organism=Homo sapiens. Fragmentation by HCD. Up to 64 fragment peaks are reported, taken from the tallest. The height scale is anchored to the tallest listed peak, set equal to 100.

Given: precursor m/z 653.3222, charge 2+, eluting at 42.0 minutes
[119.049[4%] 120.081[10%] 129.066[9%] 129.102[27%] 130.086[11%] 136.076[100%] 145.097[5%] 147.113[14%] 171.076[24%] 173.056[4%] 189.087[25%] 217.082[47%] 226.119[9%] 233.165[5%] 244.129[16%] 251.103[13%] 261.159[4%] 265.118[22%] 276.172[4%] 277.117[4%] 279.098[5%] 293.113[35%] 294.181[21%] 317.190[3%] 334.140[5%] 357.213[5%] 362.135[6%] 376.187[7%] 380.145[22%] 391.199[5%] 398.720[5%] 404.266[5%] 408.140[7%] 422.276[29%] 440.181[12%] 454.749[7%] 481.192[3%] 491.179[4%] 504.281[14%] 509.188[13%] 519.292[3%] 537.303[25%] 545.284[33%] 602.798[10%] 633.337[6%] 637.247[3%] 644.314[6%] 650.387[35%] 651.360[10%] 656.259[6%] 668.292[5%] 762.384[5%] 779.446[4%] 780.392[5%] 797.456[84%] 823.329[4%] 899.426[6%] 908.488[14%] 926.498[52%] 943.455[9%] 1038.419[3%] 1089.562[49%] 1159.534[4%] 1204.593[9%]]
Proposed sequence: TDYEFLDKFK
Confidence: 99%
Precursor mass error: +0.7 ppm
Source protein: Protein-lysine methyltransferase METTL21C (METTL21C, Q5VZV1)
Protein positions: 229-238
Species: Homo sapiens
Residues whose order the peaks leave open: none
Fragment ions: 136.076: Imm-Y; 797.456: y6; 926.498: y7; 1089.562: y8; 217.082: b2; 293.113: internal-YE; 650.387: y5; 545.284: y8²⁺; 422.276: y3; 129.102: y1-H2O; 189.087: a2; 537.303: y4; 265.118: internal-YE-CO; 380.145: b3; 294.181: y2; 244.129: internal-DK; 147.113: y1; 504.281: internal-FLDK; 908.488: y7-H2O; 251.103: internal-DY-CO; 509.188: b4; 440.181: internal-YEF; 130.086: y1-NH3; 120.081: Imm-F; 602.798: y9²⁺; 1204.593: y9; 376.187: internal-FLD; 408.140: internal-DYE; 454.749: y7-H2O²⁺; 656.259: b5; 362.135: b3-H2O; 644.314: prec-H2O²⁺; 391.199: internal-DKF; 279.098: internal-DY; 357.213: internal-LDK; 233.165: internal-FL-CO; 404.266: y3-H2O; 491.179: b4-H2O; 779.446: y6-H2O; 276.172: y2-H2O; 277.117: internal-EF; 1159.534: b9; 261.159: internal-FL; 481.192: a4; 519.292: y4-H2O